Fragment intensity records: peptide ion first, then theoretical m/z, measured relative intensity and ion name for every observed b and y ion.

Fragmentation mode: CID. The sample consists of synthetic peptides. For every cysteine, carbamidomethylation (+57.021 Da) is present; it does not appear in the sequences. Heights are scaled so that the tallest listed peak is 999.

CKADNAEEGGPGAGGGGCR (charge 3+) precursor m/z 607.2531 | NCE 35
175.12 / 2 <y1>
282.12 / 3 <y6²⁺>
289.13 / 16 <b2>
317.64 / 10 <y7²⁺>
335.15 / 14 <y2>
346.15 / 5 <y8²⁺>
360.17 / 15 <b3>
392.17 / 43 <y3>
394.68 / 704 <y9²⁺>
395.16 / 704 <b7²⁺>
423.19 / 149 <y10²⁺>
449.19 / 60 <y4>
451.70 / 171 <y11²⁺>
459.68 / 72 <b8²⁺>
475.20 / 24 <b4>
488.20 / 44 <b9²⁺>
506.21 / 210 <y5>
516.71 / 182 <b10²⁺>
563.24 / 999 <y6>
565.23 / 65 <b11²⁺>
580.74 / 90 <y13²⁺>
589.24 / 263 <b5>
593.74 / 75 <b12²⁺>
616.26 / 31 <y14²⁺>
629.26 / 522 <b13²⁺>
634.27 / 144 <y7>
657.77 / 173 <b14²⁺>
660.28 / 62 <b6>
673.28 / 16 <y15²⁺>
686.28 / 97 <b15²⁺>
691.29 / 72 <y8>
743.30 / 24 <b17²⁺>
766.31 / 17 <y17²⁺>
788.35 / 252 <y9>
789.32 / 143 <b7>
823.32 / 28 <b18²⁺>
830.36 / 8 <y18²⁺>
845.37 / 64 <y10>
902.39 / 103 <y11>
918.36 / 84 <b8>
975.38 / 55 <b9>
1031.43 / 20 <y12>
1032.41 / 265 <b10>
1129.46 / 7 <b11>
1186.48 / 2 <b12>

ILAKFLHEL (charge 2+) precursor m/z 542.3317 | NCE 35
227.18 / 308 <b2>
256.15 / 1 <y4²⁺>
261.14 / 54 <y2>
287.19 / 1 <b5²⁺>
298.21 / 72 <b3>
393.73 / 52 <y6²⁺>
398.20 / 351 <y3>
412.26 / 201 <b7²⁺>
426.31 / 48 <b4>
429.25 / 410 <y7²⁺>
476.78 / 980 <b8²⁺>
485.79 / 999 <y8²⁺>
511.29 / 112 <y4>
573.38 / 62 <b5>
658.36 / 313 <y5>
686.46 / 195 <b6>
786.45 / 179 <y6>
823.52 / 411 <b7>
857.49 / 967 <y7>
952.56 / 21 <b8>
970.57 / 75 <y8>

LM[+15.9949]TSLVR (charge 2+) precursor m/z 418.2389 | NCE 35
175.12 / 83 <y1>
261.13 / 346 <b2>
274.19 / 41 <y2>
288.18 / 46 <y5²⁺>
361.70 / 191 <y6²⁺>
362.17 / 191 <b3>
387.27 / 72 <y3>
449.21 / 8 <b4>
474.30 / 433 <y4>
562.29 / 15 <b5>
575.35 / 999 <y5>
661.36 / 38 <b6>
722.39 / 86 <y6>

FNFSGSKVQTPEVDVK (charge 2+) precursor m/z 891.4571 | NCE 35
246.18 / 1 <y2>
262.12 / 45 <b2>
361.21 / 152 <y3>
409.19 / 108 <b3>
434.22 / 15 <b8²⁺>
458.24 / 23 <y8²⁺>
460.28 / 210 <y4>
496.22 / 50 <b4>
498.25 / 6 <b9²⁺>
553.24 / 49 <b5>
589.32 / 59 <y5>
597.30 / 19 <b11²⁺>
615.34 / 49 <y11²⁺>
640.27 / 79 <b6>
643.85 / 30 <y12²⁺>
661.82 / 33 <b12²⁺>
686.37 / 999 <y6>
687.37 / 498 <y13²⁺>
711.36 / 34 <b13²⁺>
760.90 / 571 <y14²⁺>
768.37 / 321 <b7>
768.87 / 321 <b14²⁺>
787.42 / 524 <y7>
817.92 / 108 <y15²⁺>
818.40 / 131 <b15²⁺>
867.44 / 572 <b8>
915.48 / 272 <y8>
995.49 / 379 <b9>
1014.55 / 748 <y9>
1096.54 / 760 <b10>
1142.64 / 227 <y10>
1193.59 / 21 <b11>
1229.67 / 133 <y11>
1286.70 / 249 <y12>
1322.64 / 234 <b12>
1373.73 / 189 <y13>
1421.71 / 183 <b13>
1520.80 / 96 <y14>
1536.73 / 924 <b14>
1634.84 / 4 <y15>
1635.80 / 130 <b15>

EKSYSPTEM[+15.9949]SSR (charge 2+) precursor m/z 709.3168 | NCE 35
258.14 / 128 <b2>
345.18 / 82 <b3>
346.67 / 10 <b6²⁺>
349.18 / 42 <y3>
363.66 / 10 <y6²⁺>
412.18 / 71 <y7²⁺>
496.22 / 128 <y4>
508.24 / 260 <b4>
580.75 / 127 <y10²⁺>
595.27 / 196 <b5>
622.26 / 93 <b11²⁺>
625.26 / 155 <y5>
692.33 / 783 <b6>
726.31 / 78 <y6>
793.37 / 47 <b7>
823.36 / 999 <y7>
910.39 / 719 <y8>
922.42 / 77 <b8>
1069.45 / 15 <b9>
1073.46 / 439 <y9>
1160.49 / 952 <y10>
1243.51 / 37 <b11>

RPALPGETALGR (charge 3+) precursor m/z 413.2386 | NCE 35
173.12 / 29 <y3²⁺>
175.12 / 17 <y1>
232.14 / 234 <y2>
254.16 / 38 <b2>
259.16 / 130 <y5²⁺>
268.17 / 50 <b5²⁺>
296.68 / 43 <b6²⁺>
323.68 / 18 <y6²⁺>
325.20 / 71 <b3>
345.22 / 435 <y3>
352.19 / 6 <y7²⁺>
361.20 / 297 <b7²⁺>
400.72 / 503 <y8²⁺>
416.26 / 3 <y4>
438.28 / 999 <b4>
447.25 / 602 <b9²⁺>
457.26 / 11 <y9²⁺>
492.78 / 26 <y10²⁺>
503.79 / 251 <b10²⁺>
517.31 / 172 <y5>
532.30 / 39 <b11²⁺>
535.34 / 79 <b5>
541.30 / 58 <y11²⁺>
592.36 / 69 <b6>
646.35 / 11 <y6>
703.37 / 21 <y7>
721.40 / 89 <b7>
800.43 / 9 <y8>
822.45 / 10 <b8>
893.48 / 14 <b9>
984.55 / 1 <y10>

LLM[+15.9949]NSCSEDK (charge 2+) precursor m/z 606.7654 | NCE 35
227.18 / 169 <b2>
262.14 / 205 <y2>
374.21 / 106 <b3>
391.18 / 51 <y3>
478.21 / 211 <y4>
488.25 / 63 <b4>
493.68 / 948 <y8²⁺>
550.22 / 388 <y9²⁺>
575.29 / 482 <b5>
638.24 / 219 <y5>
725.28 / 287 <y6>
735.32 / 52 <b6>
822.35 / 62 <b7>
839.32 / 701 <y7>
951.39 / 92 <b8>
986.36 / 999 <y8>
1066.42 / 90 <b9>
1099.44 / 35 <y9>

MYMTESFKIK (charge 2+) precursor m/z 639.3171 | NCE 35
260.20 / 36 <y2>
295.11 / 270 <b2>
388.29 / 71 <y3>
426.15 / 106 <b3>
492.27 / 256 <y8²⁺>
527.20 / 52 <b4>
535.36 / 56 <y4>
573.80 / 315 <y9²⁺>
622.39 / 305 <y5>
656.24 / 13 <b5>
743.27 / 11 <b6>
751.43 / 212 <y6>
852.48 / 693 <y7>
890.34 / 353 <b7>
983.52 / 999 <y8>
1018.44 / 43 <b8>
1131.52 / 187 <b9>
1146.59 / 105 <y9>

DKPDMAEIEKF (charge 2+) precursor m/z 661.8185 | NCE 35
244.13 / 75 <b2>
294.13 / 85 <b5²⁺>
294.18 / 85 <y2>
333.18 / 9 <y5²⁺>
341.18 / 28 <b3>
394.17 / 6 <b7²⁺>
423.22 / 42 <y3>
434.22 / 12 <y7²⁺>
456.21 / 71 <b4>
515.23 / 243 <b9²⁺>
536.31 / 84 <y4>
540.26 / 198 <y9²⁺>
579.28 / 540 <b10²⁺>
604.30 / 594 <y10²⁺>
665.35 / 9 <y5>
736.39 / 53 <y6>
787.33 / 113 <b7>
867.43 / 148 <y7>
900.41 / 164 <b8>
982.46 / 52 <y8>
1029.46 / 339 <b9>
1079.51 / 999 <y9>
1157.55 / 57 <b10>
1207.60 / 2 <y10>

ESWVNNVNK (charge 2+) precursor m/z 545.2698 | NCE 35
217.08 / 22 <b2>
261.16 / 161 <y2>
294.66 / 2 <y5²⁺>
344.19 / 5 <y6²⁺>
360.22 / 82 <y3>
403.16 / 52 <b3>
437.23 / 189 <y7²⁺>
474.27 / 261 <y4>
480.75 / 22 <y8²⁺>
502.23 / 73 <b4>
588.31 / 999 <y5>
616.27 / 15 <b5>
687.38 / 331 <y6>
730.32 / 14 <b6>
829.38 / 29 <b7>
873.46 / 126 <y7>
943.43 / 30 <b8>
960.49 / 8 <y8>

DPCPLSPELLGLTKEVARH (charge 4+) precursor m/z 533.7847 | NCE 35
156.08 / 26 <y1>
161.43 / 1 <y4³⁺>
192.11 / 4 <y3²⁺>
213.09 / 17 <b2>
241.65 / 15 <y4²⁺>
247.15 / 2 <y6³⁺>
280.83 / 1 <y7³⁺>
306.17 / 9 <y5²⁺>
312.18 / 13 <y2>
318.52 / 8 <y8³⁺>
337.53 / 12 <y9³⁺>
370.21 / 16 <y6²⁺>
373.12 / 46 <b3>
375.22 / 51 <y10³⁺>
383.21 / 46 <y3>
412.92 / 69 <y11³⁺>
420.74 / 35 <y7²⁺>
455.93 / 27 <y12³⁺>
470.17 / 37 <b4>
477.28 / 86 <y8²⁺>
482.28 / 117 <y4>
488.28 / 999 <y13³⁺>
505.79 / 841 <y9²⁺>
517.29 / 161 <y14³⁺>
562.33 / 385 <y10²⁺>
583.25 / 95 <b5>
587.34 / 239 <y16³⁺>
611.33 / 66 <y5>
618.87 / 149 <y11²⁺>
640.68 / 153 <y17³⁺>
670.29 / 188 <b6>
683.40 / 87 <y12²⁺>
731.92 / 251 <y13²⁺>
739.42 / 7 <y6>
761.40 / 8 <b14²⁺>
767.34 / 6 <b7>
775.44 / 32 <y14²⁺>
825.92 / 61 <b15²⁺>
840.47 / 7 <y7>
875.46 / 3 <b16²⁺>
880.51 / 5 <y16²⁺>
896.38 / 110 <b8>
953.55 / 1 <y8>
960.52 / 1 <y17²⁺>
1009.47 / 74 <b9>
1010.57 / 42 <y9>
1122.55 / 2 <b10>
1179.57 / 2 <b11>
1292.66 / 1 <b12>
1393.70 / 1 <b13>